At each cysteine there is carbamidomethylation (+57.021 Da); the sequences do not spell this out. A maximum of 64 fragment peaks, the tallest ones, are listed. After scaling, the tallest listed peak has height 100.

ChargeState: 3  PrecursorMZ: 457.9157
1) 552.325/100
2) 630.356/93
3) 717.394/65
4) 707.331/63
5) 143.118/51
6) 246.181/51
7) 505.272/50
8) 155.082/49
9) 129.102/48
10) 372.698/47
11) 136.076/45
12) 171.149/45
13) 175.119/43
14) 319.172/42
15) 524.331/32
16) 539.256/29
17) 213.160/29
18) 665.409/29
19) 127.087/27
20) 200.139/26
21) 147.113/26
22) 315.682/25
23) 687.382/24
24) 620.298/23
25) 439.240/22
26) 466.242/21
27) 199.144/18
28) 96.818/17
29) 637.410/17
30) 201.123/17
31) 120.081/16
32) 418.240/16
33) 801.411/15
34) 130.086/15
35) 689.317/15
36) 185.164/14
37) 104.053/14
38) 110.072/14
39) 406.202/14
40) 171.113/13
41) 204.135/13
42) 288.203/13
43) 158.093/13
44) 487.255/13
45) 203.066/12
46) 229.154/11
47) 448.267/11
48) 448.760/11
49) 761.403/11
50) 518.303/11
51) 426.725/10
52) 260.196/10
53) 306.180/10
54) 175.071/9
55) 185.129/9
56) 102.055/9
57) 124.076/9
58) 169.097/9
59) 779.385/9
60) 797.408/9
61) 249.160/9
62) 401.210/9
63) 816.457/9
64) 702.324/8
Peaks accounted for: 552.325 b6+ | 707.331 y7+ | 505.272 y5+ | 175.119 y1+ | 319.172 y3+ | 524.331 a6+ | 665.409 b7+ | 620.298 y6+ | 439.240 b5+ | 637.410 a7+ | 418.240 y4+ | 689.317 y7-H2O+ | 158.093 y1-NH3+ | 401.210 y4-NH3+
Top hit: RPAGGLISDSVGSR
Confidence in the match: very high
Calculated monoisotopic mass: 1370.7266 Da | Precursor error: -1.0 ppm | Matched intensity: 30% | Bond coverage: 8 of 13 | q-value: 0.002 | Precursor neutral mass: 1370.725 Da

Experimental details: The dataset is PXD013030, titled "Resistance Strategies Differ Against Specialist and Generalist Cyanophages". Enzymatic digestion was performed using trypsin. Note that the data were acquired on Q Exactive with HCD fragmentation.